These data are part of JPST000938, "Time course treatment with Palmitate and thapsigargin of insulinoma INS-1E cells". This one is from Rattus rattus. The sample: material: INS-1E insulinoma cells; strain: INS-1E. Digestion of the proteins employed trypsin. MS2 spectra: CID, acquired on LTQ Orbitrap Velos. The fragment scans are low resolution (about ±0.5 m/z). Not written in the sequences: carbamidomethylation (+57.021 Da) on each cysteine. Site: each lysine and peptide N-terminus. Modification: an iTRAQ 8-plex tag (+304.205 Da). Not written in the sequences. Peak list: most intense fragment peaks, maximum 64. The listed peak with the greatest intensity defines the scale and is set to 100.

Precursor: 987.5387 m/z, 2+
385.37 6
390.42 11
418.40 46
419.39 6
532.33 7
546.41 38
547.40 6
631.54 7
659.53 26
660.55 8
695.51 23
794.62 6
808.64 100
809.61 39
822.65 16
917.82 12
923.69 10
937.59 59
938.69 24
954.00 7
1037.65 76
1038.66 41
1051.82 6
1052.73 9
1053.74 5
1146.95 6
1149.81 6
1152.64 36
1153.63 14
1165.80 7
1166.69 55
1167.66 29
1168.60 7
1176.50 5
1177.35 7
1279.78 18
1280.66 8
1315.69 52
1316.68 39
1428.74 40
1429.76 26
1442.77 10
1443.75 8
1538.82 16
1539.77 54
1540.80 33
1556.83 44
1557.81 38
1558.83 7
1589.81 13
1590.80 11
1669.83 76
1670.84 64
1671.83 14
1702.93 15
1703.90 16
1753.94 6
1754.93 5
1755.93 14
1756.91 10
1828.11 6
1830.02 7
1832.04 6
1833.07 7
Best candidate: IQLYDNDIYFIPR - 90%
Mass error: +3.2 ppm
Intensity explained: 74%
Backbone bonds with an ion: 11 of 12
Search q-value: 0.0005
Precursor neutral mass: 1973.063 Da
Residues the ladder does not order: P12-R13
Marked peaks:
m/z 385.37: y3
m/z 390.42: a1
m/z 418.40: b1
m/z 419.39: b1 M+1
m/z 532.33: y4
m/z 546.41: b2
m/z 547.40: b2 M+1
m/z 631.54: a3
m/z 659.53: b3
m/z 660.55: b3 M+1
m/z 695.51: y5
m/z 794.62: a4
m/z 808.64: y6
m/z 809.61: y6 M+1
m/z 822.65: b4
m/z 923.69: y7
m/z 937.59: b5
m/z 938.69: b5 M+1
m/z 1037.65: y8
m/z 1038.66: y8 M+1
m/z 1051.82: b6
m/z 1149.81: b7-17
m/z 1152.64: y9
m/z 1153.63: y9 M+1
m/z 1166.69: b7
m/z 1167.66: b7 M+1
m/z 1279.78: b8
m/z 1280.66: b8 M+1
m/z 1315.69: y10
m/z 1316.68: y10 M+1
m/z 1428.74: y11
m/z 1429.76: y11 M+1
m/z 1442.77: b9
m/z 1443.75: b9 M+1
m/z 1538.82: y12-18
m/z 1556.83: y12
m/z 1557.81: y12 M+1
m/z 1589.81: b10
m/z 1590.80: b10 M+1
m/z 1702.93: b11
m/z 1703.90: b11 M+1